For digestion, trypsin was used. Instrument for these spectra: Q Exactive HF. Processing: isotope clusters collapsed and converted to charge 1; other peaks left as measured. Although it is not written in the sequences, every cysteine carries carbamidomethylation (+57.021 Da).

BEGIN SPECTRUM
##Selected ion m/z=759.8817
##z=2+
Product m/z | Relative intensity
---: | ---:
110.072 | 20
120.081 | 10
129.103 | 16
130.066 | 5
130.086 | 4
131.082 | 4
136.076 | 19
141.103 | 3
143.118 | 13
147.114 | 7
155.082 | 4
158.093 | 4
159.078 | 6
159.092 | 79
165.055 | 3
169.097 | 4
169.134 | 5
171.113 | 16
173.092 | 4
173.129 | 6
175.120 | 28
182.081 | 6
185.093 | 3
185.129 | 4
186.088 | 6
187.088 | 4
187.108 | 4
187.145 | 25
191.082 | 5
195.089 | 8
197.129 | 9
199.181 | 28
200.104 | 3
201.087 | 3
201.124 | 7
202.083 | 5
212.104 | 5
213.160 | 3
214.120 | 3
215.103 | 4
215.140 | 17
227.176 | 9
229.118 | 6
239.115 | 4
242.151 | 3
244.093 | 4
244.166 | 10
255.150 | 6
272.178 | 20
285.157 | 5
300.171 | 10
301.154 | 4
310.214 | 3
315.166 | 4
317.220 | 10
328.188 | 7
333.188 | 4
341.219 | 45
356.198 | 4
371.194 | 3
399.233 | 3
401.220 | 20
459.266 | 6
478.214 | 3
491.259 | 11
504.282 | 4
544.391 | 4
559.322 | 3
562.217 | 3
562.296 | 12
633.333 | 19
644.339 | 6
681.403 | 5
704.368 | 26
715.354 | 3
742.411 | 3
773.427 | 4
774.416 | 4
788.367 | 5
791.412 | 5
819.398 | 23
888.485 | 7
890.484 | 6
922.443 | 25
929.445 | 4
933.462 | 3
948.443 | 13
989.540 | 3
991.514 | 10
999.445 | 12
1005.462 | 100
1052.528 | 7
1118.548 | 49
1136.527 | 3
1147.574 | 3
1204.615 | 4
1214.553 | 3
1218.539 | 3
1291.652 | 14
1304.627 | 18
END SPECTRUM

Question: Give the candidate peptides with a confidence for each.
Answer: TLWLGEDAAAGTASR [near certain]

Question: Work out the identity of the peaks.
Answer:
131.082  GT-CO internal
143.118  LG-CO internal
155.082  TA-H2O internal
158.093  y1-NH3
159.078  GT internal
159.092  imm. W
171.113  LG internal
173.092  TA internal
175.120  y1
187.145  a2
197.129  b2-H2O
200.104  AAG internal
214.120  AAA internal
215.140  b2
272.178  LW-CO internal
300.171  LW internal
301.154  AAGT internal
333.188  y3
401.220  b3
491.259  y5
562.296  y6
633.333  y7
704.368  y8
819.398  y9
948.443  y10
1005.462  y11
1118.548  y12
1304.627  y13

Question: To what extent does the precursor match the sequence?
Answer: The calculated m/z equals 759.8810; accordingly, the error equals +0.9 ppm.